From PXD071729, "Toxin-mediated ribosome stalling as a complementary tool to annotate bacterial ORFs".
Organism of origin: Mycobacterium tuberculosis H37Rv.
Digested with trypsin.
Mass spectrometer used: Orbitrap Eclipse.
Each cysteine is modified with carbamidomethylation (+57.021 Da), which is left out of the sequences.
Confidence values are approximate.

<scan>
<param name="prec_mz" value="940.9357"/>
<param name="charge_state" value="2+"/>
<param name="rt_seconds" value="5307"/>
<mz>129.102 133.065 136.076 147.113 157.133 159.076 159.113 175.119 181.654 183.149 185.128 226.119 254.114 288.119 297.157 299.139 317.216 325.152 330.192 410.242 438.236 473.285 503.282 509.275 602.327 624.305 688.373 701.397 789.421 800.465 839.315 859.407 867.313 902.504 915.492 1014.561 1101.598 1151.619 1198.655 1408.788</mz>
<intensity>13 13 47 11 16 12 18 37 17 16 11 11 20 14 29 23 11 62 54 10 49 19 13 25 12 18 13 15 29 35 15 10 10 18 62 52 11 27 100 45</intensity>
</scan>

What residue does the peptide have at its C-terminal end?
Arginine [R].

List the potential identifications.
YYGGCEHVDVVENLAR
Confidence: confident

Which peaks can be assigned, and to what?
{"175.119": "y(1) +R", "473.285": "y(4) +NLA", "602.327": "y(5) +E", "701.397": "y(6) +V", "800.465": "y(7) +V", "915.492": "y(8) +D", "1014.561": "y(9) +V", "1151.619": "y(10) +H", "859.407": "y(15)++", "867.313": "b(7)", "299.139": "a(2)", "839.315": "a(7)", "136.076": "imm. Y"}
Probable second peptide in the scan: ALTGEPLPAQLTATAAAQR (2+, m/z 940.51): b(2) 185.128, y(7) 688.373, y(8) 789.421, y(9) 902.504, y(11) 1101.598, y(12) 1198.655, y(14) 1408.788